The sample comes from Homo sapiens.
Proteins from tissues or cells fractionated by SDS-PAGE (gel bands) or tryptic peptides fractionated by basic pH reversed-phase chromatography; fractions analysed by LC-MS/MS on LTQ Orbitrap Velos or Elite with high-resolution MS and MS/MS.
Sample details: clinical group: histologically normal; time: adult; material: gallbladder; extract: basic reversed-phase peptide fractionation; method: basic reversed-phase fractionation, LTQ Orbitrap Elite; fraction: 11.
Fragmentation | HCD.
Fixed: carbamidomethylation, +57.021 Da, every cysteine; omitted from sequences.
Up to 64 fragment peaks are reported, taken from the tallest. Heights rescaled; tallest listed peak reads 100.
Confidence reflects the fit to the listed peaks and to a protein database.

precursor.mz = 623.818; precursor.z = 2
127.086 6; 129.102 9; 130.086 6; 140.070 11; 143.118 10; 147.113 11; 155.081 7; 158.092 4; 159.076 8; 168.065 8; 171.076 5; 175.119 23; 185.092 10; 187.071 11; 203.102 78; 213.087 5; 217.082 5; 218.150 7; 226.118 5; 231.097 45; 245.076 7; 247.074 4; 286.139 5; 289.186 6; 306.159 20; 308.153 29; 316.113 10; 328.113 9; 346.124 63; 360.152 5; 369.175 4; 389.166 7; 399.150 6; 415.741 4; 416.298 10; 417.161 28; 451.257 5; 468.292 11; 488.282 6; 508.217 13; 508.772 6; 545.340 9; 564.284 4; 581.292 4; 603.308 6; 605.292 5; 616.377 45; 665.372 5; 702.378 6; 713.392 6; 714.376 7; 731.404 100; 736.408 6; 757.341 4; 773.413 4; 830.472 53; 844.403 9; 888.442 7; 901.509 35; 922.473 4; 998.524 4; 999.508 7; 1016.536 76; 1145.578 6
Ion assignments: 129.102 y1-H2O; 130.086 y1-NH3; 147.113 y1; 159.076 internal DA-CO; 187.071 internal DA; 203.102 a2; 213.087 b2-H2O; 217.082 internal ED-CO; 231.097 b2; 245.076 internal ED; 286.139 internal DAV; 316.113 internal EDA; 328.113 b3-H2O; 346.124 b3; 389.166 a4; 399.150 b4-H2O; 415.741 y7^2; 416.298 y3; 417.161 b4; 451.257 y8^2; 508.772 y9^2; 545.340 y4; 564.284 y10-H2O^2; 616.377 y5; 713.392 y6-H2O; 714.376 y6-NH3; 731.404 y6; 830.472 y7; 901.509 y8; 998.524 y9-H2O; 999.508 y9-NH3; 1016.536 y9; 1145.578 y10
Proposed sequence: TEDAVDAERLK - 0.99
Mods: none
Bond coverage: 9 of 10
From protein: Complement C3 (C3, P01024)
Observed mass: 1245.621 Da